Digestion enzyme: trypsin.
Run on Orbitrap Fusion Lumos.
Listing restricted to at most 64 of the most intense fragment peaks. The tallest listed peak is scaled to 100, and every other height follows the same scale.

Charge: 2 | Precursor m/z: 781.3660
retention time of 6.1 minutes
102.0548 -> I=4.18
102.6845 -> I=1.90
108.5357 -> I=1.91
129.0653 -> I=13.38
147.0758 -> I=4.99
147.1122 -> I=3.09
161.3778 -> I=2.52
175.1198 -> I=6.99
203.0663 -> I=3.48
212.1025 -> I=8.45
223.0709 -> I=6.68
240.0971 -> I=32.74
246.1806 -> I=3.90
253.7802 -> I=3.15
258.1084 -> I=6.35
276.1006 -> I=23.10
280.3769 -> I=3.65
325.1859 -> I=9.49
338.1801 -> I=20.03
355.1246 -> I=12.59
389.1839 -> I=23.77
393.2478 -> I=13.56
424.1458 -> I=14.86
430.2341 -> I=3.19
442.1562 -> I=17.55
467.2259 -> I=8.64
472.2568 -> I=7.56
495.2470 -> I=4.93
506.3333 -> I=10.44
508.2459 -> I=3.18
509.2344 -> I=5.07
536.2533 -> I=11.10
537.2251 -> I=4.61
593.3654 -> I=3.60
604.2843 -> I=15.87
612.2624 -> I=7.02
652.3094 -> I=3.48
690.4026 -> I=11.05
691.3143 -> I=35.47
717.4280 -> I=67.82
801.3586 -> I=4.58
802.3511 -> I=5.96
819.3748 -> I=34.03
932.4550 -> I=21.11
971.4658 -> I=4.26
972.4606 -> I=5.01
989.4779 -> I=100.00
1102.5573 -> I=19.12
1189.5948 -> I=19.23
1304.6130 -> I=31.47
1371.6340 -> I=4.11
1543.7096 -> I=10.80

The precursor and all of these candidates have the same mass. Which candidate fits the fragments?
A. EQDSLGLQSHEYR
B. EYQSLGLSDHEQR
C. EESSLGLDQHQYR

Answer: A, EQDSLGLQSHEYR. Match counts for b and y ions: 13 for A, 1 for B and 2 for C.

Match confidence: very high
Explained peaks: y1 +R 175.1198, y2 +Y 338.1801, y3 +E 467.2259, y4 +H 604.2843, y5 +S 691.3143, y6 +Q 819.3748, y7 +L 932.4550, y8 +G 989.4779, y8²⁺ 495.2470, y9 +L 1102.5573, y10 +S 1189.5948, y11 +D 1304.6130, b2 +EQ 258.1084, y6-H2O 801.3586, y6-NH3 802.3511, y8-H2O 971.4658, y8-NH3 972.4606, b2-H2O 240.0971, b3-H2O 355.1246, b4-H2O 442.1562, b6-H2O 612.2624, a1 102.0548, internal-DS 203.0663